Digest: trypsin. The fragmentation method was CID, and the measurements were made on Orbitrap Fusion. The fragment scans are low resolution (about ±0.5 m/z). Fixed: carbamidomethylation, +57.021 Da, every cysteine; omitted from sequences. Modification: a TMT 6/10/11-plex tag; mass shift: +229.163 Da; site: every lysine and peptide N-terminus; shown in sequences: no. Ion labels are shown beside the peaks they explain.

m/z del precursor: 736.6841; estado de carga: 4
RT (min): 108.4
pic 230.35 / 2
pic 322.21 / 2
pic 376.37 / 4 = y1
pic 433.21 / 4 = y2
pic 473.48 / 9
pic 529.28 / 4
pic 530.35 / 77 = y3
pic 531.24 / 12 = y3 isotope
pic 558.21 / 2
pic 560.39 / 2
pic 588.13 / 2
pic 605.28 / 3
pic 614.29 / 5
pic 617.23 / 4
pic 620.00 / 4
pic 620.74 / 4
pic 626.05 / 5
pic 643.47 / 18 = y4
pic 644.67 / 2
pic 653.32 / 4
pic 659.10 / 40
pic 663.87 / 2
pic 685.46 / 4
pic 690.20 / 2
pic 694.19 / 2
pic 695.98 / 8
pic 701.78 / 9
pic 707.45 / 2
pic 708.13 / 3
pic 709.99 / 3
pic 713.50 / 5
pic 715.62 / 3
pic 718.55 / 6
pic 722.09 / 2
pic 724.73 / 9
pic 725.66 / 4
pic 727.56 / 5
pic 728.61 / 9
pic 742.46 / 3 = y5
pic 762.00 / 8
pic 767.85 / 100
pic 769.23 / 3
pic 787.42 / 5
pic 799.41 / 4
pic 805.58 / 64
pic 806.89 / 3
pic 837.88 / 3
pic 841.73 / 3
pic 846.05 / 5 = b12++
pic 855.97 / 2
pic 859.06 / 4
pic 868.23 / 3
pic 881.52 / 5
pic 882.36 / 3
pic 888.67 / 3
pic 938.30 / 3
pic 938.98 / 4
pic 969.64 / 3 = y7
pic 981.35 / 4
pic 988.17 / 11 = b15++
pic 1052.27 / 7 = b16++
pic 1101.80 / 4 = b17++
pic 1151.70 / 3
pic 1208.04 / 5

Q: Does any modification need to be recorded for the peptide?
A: Yes. The peptide carries the following: oxidation on M12.

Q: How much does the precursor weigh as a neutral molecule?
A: Mass (neutral) 2942.707 Da, computed as (m/z − 1.00728) × 4.

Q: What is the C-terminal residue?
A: Lysine (K).

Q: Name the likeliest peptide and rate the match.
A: {"KPLLESGTTGTM(ox)ANVQVVLPGK": "99%"}